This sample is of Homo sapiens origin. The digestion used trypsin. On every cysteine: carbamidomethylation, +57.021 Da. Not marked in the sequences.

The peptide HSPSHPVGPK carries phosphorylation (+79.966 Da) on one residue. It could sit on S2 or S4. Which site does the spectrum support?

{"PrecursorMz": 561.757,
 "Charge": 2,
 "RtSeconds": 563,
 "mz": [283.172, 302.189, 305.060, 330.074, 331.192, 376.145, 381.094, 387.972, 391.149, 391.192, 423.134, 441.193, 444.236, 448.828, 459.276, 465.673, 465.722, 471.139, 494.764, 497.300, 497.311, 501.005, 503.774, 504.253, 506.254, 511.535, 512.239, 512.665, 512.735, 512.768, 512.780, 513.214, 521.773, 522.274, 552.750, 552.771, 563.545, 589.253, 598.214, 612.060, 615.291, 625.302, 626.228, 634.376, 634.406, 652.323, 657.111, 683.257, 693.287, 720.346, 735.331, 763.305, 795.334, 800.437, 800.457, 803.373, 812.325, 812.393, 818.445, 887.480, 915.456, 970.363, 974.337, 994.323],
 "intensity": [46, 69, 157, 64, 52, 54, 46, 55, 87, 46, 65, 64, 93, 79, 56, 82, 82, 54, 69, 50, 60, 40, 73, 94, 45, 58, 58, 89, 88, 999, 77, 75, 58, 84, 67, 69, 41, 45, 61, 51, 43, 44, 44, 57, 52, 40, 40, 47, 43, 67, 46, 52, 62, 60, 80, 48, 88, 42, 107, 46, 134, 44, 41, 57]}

What is seen for b2+ at 305.060 and y8+ at 818.445 fits S2 and does not fit S4. It sits on S2: HS(ph)PSHPVGPK.

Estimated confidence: 98%
Ions assigned:
305.060,b2+
391.192,b8-H3PO4++
444.236,y9-H3PO4++
471.139,b4-H2O+
497.311,y5+
512.768,precursor-H3PO4++
552.750,precursor-H2O++
634.376,y6+
800.437,y8-H2O+
818.445,y8+
887.480,y9-H3PO4+